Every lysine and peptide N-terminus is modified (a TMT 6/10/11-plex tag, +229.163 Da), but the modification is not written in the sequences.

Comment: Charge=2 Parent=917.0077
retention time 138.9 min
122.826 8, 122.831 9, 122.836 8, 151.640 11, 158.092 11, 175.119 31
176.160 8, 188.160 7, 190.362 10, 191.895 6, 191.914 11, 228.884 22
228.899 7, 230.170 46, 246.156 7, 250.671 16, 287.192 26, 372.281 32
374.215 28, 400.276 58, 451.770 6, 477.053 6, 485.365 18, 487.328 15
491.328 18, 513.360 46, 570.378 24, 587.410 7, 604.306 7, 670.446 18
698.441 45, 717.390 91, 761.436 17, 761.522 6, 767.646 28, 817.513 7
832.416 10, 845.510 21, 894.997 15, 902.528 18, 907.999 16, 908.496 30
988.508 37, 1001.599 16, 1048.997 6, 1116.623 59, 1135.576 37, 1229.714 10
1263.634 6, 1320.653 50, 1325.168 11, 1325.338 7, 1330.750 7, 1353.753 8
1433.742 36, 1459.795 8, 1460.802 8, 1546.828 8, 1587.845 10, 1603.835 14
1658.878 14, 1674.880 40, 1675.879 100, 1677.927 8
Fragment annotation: y1 (175.119) | y2 (246.156) | y3 (374.215) | y5 (604.306) | y6 (717.390) | y7 (832.416) | y9 (988.508) | y10 (1135.576) | y11 (1263.634) | y12 (1320.653) | y13 (1433.742) | y14 (1546.828) | b1 (287.192) | b2 (400.276) | b3 (513.360) | b4 (570.378) | b5 (698.441) | b6 (845.510) | b7 (902.528) | b8 (1001.599) | b9 (1116.623) | b10 (1229.714) | b11 (1330.750) | b12 (1459.795) | b13 (1587.845) | y1-NH3 (158.092) | a2 (372.281) | a3 (485.365) | a5 (670.446) | a6 (817.513) | precursor-H2O++ (907.999) | precursor-NH3++ (908.496) | tag ion (230.170) | b12 isotope (1460.802)
Peptide call: GLLGQFGVDLTEQAR - 0.99
Molecular formula: C78[13C]4H134N21[15N]O25; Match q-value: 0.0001

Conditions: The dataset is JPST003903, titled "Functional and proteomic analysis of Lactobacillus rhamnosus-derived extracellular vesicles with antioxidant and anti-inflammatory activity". Sample source (organism): Lacticaseibacillus rhamnosus. Recorded for this sample: strain: BS-Pro-8 (KCTC 15876BP); material: bacterial vesicles (extracellular vesicles and cell-derived vesicles, pooled); method: TMT 6-plex, nano-LC C18, Orbitrap Exploris 480; tmt channels: extracellular vesicles and cell-derived vesicles. Digestion enzyme: trypsin. Fragmentation used: HCD.